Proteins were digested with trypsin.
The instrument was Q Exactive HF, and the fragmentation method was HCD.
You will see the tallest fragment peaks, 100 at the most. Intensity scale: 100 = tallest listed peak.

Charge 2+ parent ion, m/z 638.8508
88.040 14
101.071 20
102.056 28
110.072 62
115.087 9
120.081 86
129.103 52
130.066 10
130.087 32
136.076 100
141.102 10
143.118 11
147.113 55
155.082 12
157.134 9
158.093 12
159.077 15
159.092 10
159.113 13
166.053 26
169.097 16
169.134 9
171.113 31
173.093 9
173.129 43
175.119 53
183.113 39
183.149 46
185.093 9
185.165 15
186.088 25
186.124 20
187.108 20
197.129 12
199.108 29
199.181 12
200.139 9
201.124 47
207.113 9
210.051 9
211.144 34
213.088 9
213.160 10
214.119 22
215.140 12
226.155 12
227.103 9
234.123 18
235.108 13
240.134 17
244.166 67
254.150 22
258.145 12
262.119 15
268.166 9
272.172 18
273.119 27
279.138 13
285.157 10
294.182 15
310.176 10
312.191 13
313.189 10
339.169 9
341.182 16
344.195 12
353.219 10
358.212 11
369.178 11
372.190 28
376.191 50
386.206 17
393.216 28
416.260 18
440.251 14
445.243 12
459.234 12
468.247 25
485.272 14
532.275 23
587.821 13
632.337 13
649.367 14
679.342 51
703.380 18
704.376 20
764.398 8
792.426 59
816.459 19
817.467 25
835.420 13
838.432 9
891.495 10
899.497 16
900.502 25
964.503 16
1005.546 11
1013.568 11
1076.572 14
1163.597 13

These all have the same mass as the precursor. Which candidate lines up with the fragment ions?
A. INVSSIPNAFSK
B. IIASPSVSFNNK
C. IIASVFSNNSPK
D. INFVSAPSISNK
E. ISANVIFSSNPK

The answer is E. Matched b and y fragment ions: 2 for A, 2 for B, 4 for C, 3 for D and 14 for E.

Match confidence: 99%
Marked peaks: 120.081 [immonium F], 244.166 [y_2], 792.426 [y_7], 147.113 [y_1], 129.103 [y_1-H2O], 679.342 [y_6], 201.124 [b_2], 173.129 [a_2], 183.113 [b_2-H2O], 130.087 [y_1-NH3], 372.190 [internal SANV], 273.119 [internal SAN], 468.247 [b_5-NH3], 532.275 [y_5], 254.150 [b_3-H2O], 386.206 [b_4], 341.182 [y_3-NH3], 485.272 [b_5], 1076.572 [y_10], 1163.597 [y_11], 226.155 [y_2-H2O], 445.243 [y_4], 358.212 [y_3], 1005.546 [y_9], 369.178 [b_4-NH3], 891.495 [y_8], 285.157 [internal ANV]
Probably co-isolated: TPIM(ox)LATDVAAR, 2+, precursor 637.84. Ions: 175.119 [y_1], 199.108 [b_2], 312.191 [b_3], 416.260 [y_4], 632.337 [y_6], 816.459 [y_8]